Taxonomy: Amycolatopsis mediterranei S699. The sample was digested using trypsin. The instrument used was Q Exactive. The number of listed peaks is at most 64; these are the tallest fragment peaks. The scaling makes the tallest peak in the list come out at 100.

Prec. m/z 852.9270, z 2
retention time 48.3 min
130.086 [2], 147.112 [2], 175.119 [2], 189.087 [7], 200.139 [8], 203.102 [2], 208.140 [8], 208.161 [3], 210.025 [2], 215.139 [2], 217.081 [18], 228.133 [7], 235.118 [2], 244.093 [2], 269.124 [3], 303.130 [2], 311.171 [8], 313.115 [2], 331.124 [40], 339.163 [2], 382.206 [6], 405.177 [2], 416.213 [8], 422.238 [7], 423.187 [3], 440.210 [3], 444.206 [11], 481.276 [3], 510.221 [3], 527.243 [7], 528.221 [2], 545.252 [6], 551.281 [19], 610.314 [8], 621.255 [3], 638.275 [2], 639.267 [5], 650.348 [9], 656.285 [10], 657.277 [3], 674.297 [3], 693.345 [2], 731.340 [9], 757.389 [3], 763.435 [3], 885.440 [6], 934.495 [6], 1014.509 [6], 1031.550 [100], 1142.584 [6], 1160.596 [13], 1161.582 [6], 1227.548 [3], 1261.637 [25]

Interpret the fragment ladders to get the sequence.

The 2+ precursor ion, m/z 852.9270, has neutral mass 1703.839 Da.

We read the y series from the C-terminus, starting from water plus a proton (19.018):
y1 147.112: +128.094 = K
y3 422.238: +275.126 = tentatively F + Q, or K + M(+15.99), order unknown
y4 551.281: +129.043 = E
y5 650.348: +99.067 = V
y6 763.435: +113.087 = L/I
y8 934.495: +171.060 = tentatively G + N, order unknown
y9 1031.550: +97.055 = P
y10 1160.596: +129.046 = E
y11 1261.637: +101.041 = T
The last y ion falls 443.21 short of MH+, which corresponds to residues not identified by this step

b ladder as read from the N-terminus, with a proton (1.007) as the base:
b2 217.081: +216.074 = tentatively D + T, or E + S, order unknown
b3 331.124: +114.043 = N
b4 444.206: +113.082 = L/I
b5 545.252: +101.046 = T
b6 674.297: +129.045 = E

Partial sequence: (216.074 Da)NLTEP(171.060 Da)LVE(275.126 Da)K. Leu and Ile weigh the same, so both are written L.

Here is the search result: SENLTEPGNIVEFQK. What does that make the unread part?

216.074 Da is SE, whose residues add up to 216.075.
171.060 Da is GN, whose residues add up to 171.064.
275.126 Da is FQ, whose residues add up to 275.127.
Whole peptide: calculated 1703.837 Da, measured 1703.839.

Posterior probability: 99%
Assignments: 130.086 [y1-NH3]; 147.112 [y1]; 189.087 [a2]; 200.139 [NL-CO internal]; 215.139 [LT internal]; 217.081 [b2]; 228.133 [NL internal]; 244.093 [EN internal]; 269.124 [PGN internal]; 303.130 [a3]; 313.115 [b3-H2O]; 331.124 [b3]; 382.206 [PGNI internal]; 405.177 [EFQ internal]; 416.213 [a4]; 422.238 [y3]; 444.206 [b4]; 481.276 [PGNIV internal]; 527.243 [b5-H2O]; 545.252 [b5]; 551.281 [y4]; 610.314 [PGNIVE internal]; 650.348 [y5]; 656.285 [b6-H2O]; 657.277 [b6-NH3]; 674.297 [b6]; 763.435 [y6]; 934.495 [y8]; 1031.550 [y9]; 1142.584 [y10-H2O]; 1160.596 [y10]; 1261.637 [y11]